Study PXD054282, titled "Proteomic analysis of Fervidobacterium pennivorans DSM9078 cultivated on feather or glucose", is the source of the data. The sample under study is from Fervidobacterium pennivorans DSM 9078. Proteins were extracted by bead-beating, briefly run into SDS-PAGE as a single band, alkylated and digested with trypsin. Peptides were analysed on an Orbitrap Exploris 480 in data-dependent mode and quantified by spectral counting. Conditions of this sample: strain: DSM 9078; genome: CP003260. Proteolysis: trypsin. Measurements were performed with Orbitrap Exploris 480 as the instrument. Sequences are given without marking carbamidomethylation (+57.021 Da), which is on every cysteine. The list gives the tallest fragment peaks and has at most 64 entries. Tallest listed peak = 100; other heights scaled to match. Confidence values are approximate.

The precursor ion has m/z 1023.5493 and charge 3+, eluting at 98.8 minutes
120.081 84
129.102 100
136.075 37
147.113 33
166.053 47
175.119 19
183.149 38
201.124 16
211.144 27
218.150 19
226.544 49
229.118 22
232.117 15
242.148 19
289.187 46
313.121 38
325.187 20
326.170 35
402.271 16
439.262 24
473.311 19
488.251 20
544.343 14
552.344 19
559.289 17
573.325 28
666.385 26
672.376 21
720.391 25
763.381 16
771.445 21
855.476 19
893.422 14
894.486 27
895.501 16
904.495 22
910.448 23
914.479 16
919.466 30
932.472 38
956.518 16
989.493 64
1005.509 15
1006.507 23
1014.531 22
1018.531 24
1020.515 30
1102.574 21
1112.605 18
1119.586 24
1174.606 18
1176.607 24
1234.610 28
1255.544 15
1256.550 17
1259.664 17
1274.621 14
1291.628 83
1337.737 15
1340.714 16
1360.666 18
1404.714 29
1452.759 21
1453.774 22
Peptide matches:
  IDPILNEVKPDAFLVLGDTNSCLAAIAAK (secure)
Elemental formula: C137H226N34O43S
Theoretical neutral mass: 3067.6264 Da
Mass error: -0.1 ppm
Intensity explained: 46%
Protein match: UDP-N-acetylglucosamine 2-epimerase (Ferpe_0106, H9U9S5)
Protein's organism: Fervidobacterium pennivorans
Precursor neutral mass: 3067.626 Da
Order not shown by the fragments: I1-D2, E7-V8, K9-F13, L14-V15, S21-L23
Labelled peaks:
120.081 84 immonium F
129.102 100 y1-H2O
136.075 37 unknown
147.113 33 y1
166.053 47 unknown
175.119 19 unknown
183.149 38 unknown
201.124 16 a2
211.144 27 unknown
218.150 19 y2
226.544 49 unknown
229.118 22 b2
232.117 15 unknown
242.148 19 unknown
289.187 46 y3
313.121 38 unknown
325.187 20 unknown
326.170 35 b3
402.271 16 y4
439.262 24 b4
473.311 19 y5
488.251 20 unknown
544.343 14 y6
552.344 19 b5
559.289 17 unknown
573.325 28 unknown
666.385 26 b6
672.376 21 unknown
720.391 25 unknown
763.381 16 unknown
771.445 21 unknown
855.476 19 unknown
893.422 14 unknown
894.486 27 b8
895.501 16 unknown
904.495 22 y9
910.448 23 unknown
914.479 16 unknown
919.466 30 unknown
932.472 38 unknown
956.518 16 unknown
989.493 64 unknown
1005.509 15 unknown
1006.507 23 unknown
1014.531 22 unknown
1018.531 24 y10
1020.515 30 unknown
1102.574 21 y11-NH3
1112.605 18 unknown
1119.586 24 y11
1174.606 18 unknown
1176.607 24 unknown
1234.610 28 y12
1255.544 15 unknown
1256.550 17 unknown
1259.664 17 unknown
1274.621 14 y13-NH3
1291.628 83 y13
1337.737 15 unknown
1340.714 16 unknown
1360.666 18 unknown
1404.714 29 y14
1452.759 21 b13
1453.774 22 b13 M+1